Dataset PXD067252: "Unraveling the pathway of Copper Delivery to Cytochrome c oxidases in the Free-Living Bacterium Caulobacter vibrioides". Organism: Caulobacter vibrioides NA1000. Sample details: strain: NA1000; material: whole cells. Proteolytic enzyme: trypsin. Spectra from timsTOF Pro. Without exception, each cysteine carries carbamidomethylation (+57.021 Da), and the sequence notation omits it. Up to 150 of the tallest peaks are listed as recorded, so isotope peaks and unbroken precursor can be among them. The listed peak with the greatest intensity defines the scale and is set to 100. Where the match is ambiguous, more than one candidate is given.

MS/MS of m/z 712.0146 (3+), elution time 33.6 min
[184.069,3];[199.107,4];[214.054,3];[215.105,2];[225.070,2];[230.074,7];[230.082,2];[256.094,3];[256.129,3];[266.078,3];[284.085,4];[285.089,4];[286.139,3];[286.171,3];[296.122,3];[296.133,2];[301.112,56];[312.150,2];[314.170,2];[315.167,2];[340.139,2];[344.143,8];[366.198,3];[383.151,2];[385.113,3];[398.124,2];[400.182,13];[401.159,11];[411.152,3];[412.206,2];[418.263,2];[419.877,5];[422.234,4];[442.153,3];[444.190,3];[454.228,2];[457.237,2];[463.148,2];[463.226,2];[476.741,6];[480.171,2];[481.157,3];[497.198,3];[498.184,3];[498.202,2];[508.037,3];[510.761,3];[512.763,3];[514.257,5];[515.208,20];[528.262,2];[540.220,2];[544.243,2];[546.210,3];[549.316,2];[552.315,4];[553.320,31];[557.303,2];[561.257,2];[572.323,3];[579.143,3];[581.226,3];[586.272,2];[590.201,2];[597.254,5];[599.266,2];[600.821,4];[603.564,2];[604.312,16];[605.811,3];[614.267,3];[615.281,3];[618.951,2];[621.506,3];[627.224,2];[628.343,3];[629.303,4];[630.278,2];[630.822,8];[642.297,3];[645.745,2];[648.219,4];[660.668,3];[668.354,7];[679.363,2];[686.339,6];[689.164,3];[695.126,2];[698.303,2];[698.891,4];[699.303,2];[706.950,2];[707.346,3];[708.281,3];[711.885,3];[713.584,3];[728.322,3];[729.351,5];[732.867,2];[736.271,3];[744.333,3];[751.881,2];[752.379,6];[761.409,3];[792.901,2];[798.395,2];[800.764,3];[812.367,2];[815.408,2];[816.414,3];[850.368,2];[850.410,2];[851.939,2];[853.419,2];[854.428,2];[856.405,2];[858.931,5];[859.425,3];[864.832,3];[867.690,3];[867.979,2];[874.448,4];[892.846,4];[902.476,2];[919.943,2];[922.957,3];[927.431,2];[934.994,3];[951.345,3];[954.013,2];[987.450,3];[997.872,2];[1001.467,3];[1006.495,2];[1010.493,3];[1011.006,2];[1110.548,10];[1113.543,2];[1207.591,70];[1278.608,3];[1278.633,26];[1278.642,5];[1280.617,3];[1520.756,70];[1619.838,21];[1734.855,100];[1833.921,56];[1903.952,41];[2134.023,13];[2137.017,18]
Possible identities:
1) NDAVDVEIAPSAHFDHGLAR 0.99
Molecular formula: C92H140N28O31 | Cleavages seen: 13 of 19 | Protein match: FtsZ-localized protein C (fzlC, A0A0H3C3S1) | Position in protein: 529-548 | Taxon: Caulobacter vibrioides | Observed mass: 2133.022 Da | Order not shown by the fragments: E7-I8, S11-A12, H16-R20
Assignments: 230.07 = b2, 256.13 = int(APS), 284.09 = b3-NH3, 286.14 = int(DAV), 296.13 = int(SAH), 301.11 = b3, 314.17 = int(VDV), 344.14 = int(DVE), 383.15 = b4-NH3, 400.18 = b4, 476.74 = y8²⁺, 497.20 = b5-H2O, 498.18 = b5-NH3, 515.21 = b5, 553.32 = y5, 597.25 = b6-NH3, 604.31 = y11²⁺, 614.27 = b6, 630.82 = y12-H2O²⁺, 668.35 = y6, 751.88 = y14-H2O²⁺, 752.38 = y14-NH3²⁺, 798.40 = y7-NH3, 815.41 = y7, 856.41 = b8, 858.93 = y16-H2O²⁺, 859.43 = y16-H2O²⁺ M+1, 927.43 = b9, 1006.50 = b10-H2O, 1010.49 = y19²⁺, 1110.55 = y10, 1207.59 = y11, 1278.63 = y12, 1520.76 = y14, 1619.84 = y15, 1734.86 = y16, 1833.92 = y17, 2134.02 = precursor